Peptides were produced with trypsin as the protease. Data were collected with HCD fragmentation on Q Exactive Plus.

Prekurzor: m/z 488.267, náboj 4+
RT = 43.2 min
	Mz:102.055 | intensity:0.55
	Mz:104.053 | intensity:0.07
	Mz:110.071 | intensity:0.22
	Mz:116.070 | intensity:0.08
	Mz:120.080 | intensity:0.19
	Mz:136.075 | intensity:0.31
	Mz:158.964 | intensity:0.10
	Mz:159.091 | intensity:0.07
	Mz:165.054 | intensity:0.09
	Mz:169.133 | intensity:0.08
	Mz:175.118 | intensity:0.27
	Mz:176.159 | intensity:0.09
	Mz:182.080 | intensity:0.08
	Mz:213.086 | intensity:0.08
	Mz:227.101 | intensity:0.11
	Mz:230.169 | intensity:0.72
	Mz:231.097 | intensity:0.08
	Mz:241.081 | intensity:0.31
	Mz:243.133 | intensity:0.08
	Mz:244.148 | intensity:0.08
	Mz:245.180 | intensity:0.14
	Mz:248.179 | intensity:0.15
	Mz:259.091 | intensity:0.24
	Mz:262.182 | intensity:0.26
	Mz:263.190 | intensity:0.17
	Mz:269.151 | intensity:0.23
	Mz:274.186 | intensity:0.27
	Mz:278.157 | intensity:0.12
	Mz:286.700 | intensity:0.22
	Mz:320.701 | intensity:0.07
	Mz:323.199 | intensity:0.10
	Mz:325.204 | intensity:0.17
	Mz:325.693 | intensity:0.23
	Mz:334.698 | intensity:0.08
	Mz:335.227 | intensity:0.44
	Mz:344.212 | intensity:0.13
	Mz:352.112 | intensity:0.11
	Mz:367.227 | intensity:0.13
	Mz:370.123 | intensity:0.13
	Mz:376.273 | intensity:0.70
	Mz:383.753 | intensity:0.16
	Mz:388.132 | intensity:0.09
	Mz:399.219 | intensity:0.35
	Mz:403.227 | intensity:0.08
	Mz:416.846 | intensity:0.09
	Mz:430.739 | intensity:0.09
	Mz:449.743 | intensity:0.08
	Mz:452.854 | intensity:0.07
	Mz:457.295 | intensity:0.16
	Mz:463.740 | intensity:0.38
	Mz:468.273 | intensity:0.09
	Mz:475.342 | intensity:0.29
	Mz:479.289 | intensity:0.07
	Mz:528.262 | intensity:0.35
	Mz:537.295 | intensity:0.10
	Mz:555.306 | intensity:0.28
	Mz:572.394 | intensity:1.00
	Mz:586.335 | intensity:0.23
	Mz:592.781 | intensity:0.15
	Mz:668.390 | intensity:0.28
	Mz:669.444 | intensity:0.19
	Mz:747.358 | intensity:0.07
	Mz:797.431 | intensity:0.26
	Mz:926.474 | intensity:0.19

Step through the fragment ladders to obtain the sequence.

Precursor record: m/z 488.267 | charge 4+ | neutral mass 1949.039 Da.

Stepping through the y ions from the C-terminus, beginning from water plus a proton (19.018):
y1 376.273: +357.255 = K(+229.16)
y2 475.342: +99.069 = V
y3 572.394: +97.052 = P
y4 669.444: +97.050 = P
Step from the last y ion to MH+: 1280.60 = a stretch of undetermined residues

Beginning at a proton (1.007), read the b ions from the N-terminus:
b1 367.227: +366.220 = H with the terminal +229.16
b2 468.273: +101.046 = T
b3 555.306: +87.033 = S
b4 668.390: +113.084 = L/I
b5 797.431: +129.041 = E
b6 926.474: +129.043 = E

The complement of y 669.444 lies 355.14 from b 926.474: a stretch of undetermined residues

Partial sequence: [+229.1629]-HTSLEE[355.14]PPVK[+229.1629]. L is written for L/I.

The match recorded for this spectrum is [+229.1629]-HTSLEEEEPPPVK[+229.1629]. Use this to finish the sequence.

EEP weighs 355.138, for the gap of 355.14.
The whole peptide comes to 1949.051 Da, against 1949.039 measured.

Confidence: very high, 99%
Assignments:
E immonium 102.055
H immonium 110.071
int EP 227.101
intact tag 230.169
int EE-CO 231.097
int EE-H2O 241.081
int LE 243.133
int EE 259.091
b3-H2O^2 269.151
b3^2 278.157
y3^2 286.700
b4-H2O^2 325.693
b4^2 334.698
y4^2 335.227
b1 367.227
int EEE-H2O 370.123
y1 376.273
y5^2 383.753
int EEE 388.132
b5^2 399.219
b6^2 463.740
b2 468.273
y2 475.342
b7^2 528.262
b3-H2O 537.295
b3 555.306
y3 572.394
b8^2 592.781
b4 668.390
y4 669.444
b5 797.431
b6 926.474